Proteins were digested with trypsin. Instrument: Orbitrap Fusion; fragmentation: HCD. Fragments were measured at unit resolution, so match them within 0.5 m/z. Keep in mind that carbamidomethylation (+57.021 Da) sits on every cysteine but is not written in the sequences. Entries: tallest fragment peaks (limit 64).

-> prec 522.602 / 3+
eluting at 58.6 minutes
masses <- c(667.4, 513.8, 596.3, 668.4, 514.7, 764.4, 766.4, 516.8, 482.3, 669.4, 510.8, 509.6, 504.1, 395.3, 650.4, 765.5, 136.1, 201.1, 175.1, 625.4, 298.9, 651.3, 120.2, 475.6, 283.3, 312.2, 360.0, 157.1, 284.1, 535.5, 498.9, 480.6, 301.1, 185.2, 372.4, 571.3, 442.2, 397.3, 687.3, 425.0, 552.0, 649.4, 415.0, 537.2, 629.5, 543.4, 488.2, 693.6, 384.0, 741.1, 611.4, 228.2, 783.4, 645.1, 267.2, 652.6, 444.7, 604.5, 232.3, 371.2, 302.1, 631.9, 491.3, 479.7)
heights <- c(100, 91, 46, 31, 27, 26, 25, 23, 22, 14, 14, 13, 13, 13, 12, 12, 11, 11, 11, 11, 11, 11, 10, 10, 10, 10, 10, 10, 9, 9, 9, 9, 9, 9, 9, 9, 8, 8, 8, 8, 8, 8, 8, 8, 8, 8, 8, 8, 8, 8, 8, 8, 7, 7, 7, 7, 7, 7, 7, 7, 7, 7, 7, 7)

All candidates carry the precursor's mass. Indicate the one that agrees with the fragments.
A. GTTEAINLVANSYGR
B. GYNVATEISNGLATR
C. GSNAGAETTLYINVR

Choice A (GTTEAINLVANSYGR).

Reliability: high
Ion assignments: 667.4 -> y6 | 596.3 -> y5 | 668.4 -> y6 iso1 | 766.4 -> y7 | 516.8 -> precursor-H2O³⁺ | 482.3 -> y4 | 395.3 -> y3 | 136.1 -> Imm-Y | 175.1 -> y1 | 157.1 -> y1-H2O | 442.2 -> b5-H2O | 649.4 -> y6-H2O | 384.0 -> y7²⁺ | 783.4 -> b8-NH3 | 645.1 -> y12-H2O²⁺ | 371.2 -> b4-H2O